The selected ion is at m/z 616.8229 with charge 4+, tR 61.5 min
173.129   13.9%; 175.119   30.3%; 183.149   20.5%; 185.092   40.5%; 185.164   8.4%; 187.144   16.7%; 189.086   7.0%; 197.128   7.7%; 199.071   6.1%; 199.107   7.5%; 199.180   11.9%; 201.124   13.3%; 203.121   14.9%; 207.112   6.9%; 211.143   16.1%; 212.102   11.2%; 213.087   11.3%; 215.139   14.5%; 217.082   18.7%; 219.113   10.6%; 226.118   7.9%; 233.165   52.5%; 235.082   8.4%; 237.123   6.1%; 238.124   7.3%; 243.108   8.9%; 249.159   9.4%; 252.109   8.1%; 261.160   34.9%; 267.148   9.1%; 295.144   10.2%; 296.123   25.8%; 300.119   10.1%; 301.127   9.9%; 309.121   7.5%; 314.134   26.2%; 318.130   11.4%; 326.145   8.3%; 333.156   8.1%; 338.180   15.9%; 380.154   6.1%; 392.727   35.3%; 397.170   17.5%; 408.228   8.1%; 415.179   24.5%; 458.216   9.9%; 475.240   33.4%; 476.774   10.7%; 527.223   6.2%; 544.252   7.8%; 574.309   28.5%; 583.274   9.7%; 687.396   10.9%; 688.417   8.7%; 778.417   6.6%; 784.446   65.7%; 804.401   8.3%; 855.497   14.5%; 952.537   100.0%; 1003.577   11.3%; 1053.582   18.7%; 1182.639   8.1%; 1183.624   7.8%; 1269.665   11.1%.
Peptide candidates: {"IFFANQTYLPSETPAPLVHYR": "firm"}
PTMs: none; Molecular formula: C117H170N28O31; Calculated mass: 2463.2587 Da; Matched intensity: 71%; Cleavages seen: 11 of 20; Order not shown by the fragments: I1-F2, A4-P10, S11-E12, P14-A15
Peak identities: 175.119 y1, 338.180 y2, 475.240 y3, 238.124 y3^2, 574.309 y4, 687.396 y5, 784.446 y6, 392.727 y6^2, 952.537 y8, 476.774 y8^2, 1053.582 y9, 1269.665 y11, 261.160 b2, 408.228 b3, 458.216 y3-NH3, 804.401 b7-H2O, 233.165 a2, 183.149 internal LP-CO, 185.092 internal PS, 189.086 internal SE-CO, 199.071 internal SE-H2O, 199.107 internal TP, 211.143 internal LP, 217.082 internal SE, 219.113 internal FA, 243.108 internal NQ, 267.148 internal FF-CO, 295.144 internal FF, 296.123 internal PSE-H2O, 300.119 internal SET-H2O, 301.127 internal HY, 314.134 internal PSE, 318.130 internal SET, 333.156 internal FAN, 583.274 internal PSETPA

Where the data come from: Digestion enzyme: trypsin. The data were collected using HCD fragmentation.